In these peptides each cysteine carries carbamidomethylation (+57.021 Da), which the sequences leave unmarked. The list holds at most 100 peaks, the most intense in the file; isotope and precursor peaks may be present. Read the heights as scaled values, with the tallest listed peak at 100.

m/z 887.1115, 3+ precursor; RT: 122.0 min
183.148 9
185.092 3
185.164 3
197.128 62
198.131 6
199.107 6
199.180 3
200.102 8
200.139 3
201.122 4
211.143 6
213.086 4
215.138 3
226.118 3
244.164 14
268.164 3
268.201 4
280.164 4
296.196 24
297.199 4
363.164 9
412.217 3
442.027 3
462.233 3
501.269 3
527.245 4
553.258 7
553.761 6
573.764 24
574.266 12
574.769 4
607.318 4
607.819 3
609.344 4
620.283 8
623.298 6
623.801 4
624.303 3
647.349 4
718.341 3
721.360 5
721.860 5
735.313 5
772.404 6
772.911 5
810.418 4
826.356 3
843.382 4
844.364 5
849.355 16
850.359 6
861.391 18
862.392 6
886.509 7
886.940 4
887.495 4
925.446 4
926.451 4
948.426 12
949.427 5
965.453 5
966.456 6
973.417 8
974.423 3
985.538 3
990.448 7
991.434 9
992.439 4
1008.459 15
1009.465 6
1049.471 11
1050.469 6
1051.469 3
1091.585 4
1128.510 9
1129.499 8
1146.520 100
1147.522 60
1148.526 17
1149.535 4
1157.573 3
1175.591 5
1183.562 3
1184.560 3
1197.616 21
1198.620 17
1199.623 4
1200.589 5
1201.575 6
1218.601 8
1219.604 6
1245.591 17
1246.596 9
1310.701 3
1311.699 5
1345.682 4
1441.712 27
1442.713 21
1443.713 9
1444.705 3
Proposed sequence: LTR(cit)ESGTDFPIPVVPTVNDNETEK (more likely than not)
Measured neutral mass: 2658.313 Da
Peak labels: 1146.520 is y10+, 197.128 is b2-H2O+, 1147.522 is y10+ isotope, 1441.712 is y13+, 296.196 is internal PVV, 573.764 is y10++, 1442.713 is y13+ isotope, 861.391 is b8+, 1148.526 is y10+ 2nd isotope, 1245.591 is y11+, 849.355 is y7+, 1008.459 is b9+, 574.266 is y10++ isotope, 948.426 is y8+, 1049.471 is y9+, 183.148 is internal PI-CO, 991.434 is b9-NH3+, 1443.713 is y13+ 2nd isotope, 1128.510 is y10-H2O+, 1246.596 is y11+ isotope, 1218.601 is b11+, 1129.499 is y10-NH3+, 620.283 is y5+, 553.258 is b10++, 990.448 is b9-H2O+, 198.131 is b2-H2O+ isotope, 199.107 is internal PT, 1219.604 is b11+ isotope, 1201.575 is b11-NH3+, 850.359 is y7+ isotope, 623.298 is y11++, 1050.469 is y9+ isotope, 553.761 is b10++ isotope, 1009.465 is b9+ isotope, 862.392 is b8+ isotope, 211.143 is internal PI, 844.364 is b8-NH3+, 1200.589 is b11-H2O+, 949.427 is y8+ isotope, 721.860 is y13++ isotope, 735.313 is y6+, 721.360 is y13++, 623.801 is y11++ isotope, 992.439 is b9-NH3+ isotope, 1149.535 is y10+ 3rd isotope, 527.245 is internal PTVND, 201.122 is internal TV, 574.769 is y10++ 2nd isotope, 843.382 is b8-H2O+, 297.199 is internal PVV isotope, 215.138 is b2+, 1051.469 is y9+ 2nd isotope, 501.269 is b4+, 1444.705 is y13+ 3rd isotope, 412.217 is internal PTVN, 624.303 is y11++ 2nd isotope

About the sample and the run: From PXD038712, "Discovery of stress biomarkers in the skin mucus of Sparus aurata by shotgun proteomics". The sample was obtained from Sparus aurata. Sample details: material: skin mucus; treatment: hypoxia. Protein digestion was performed with trypsin. Instrument: Q Exactive.